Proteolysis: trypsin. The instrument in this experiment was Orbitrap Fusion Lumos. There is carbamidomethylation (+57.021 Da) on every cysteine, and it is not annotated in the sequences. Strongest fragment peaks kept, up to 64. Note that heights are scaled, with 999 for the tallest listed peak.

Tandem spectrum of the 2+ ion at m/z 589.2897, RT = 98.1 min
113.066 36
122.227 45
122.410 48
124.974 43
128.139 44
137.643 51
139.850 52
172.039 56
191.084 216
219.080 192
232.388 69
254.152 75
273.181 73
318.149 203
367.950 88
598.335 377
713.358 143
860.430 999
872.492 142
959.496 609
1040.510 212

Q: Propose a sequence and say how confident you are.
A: M[+15.9949]AVFDLYFR
Chance of being right: 0.99

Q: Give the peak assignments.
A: {"y4": 598.34, "y5": 713.36, "y6": 860.43, "y7": 959.50, "b2": 219.08, "b3": 318.15, "b3-CH4SO": 254.15, "a2": 191.08}

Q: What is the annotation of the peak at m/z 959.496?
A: At m/z 959.496: y7, corresponding to the last 7 residues (VFDLYFR), charge 1+.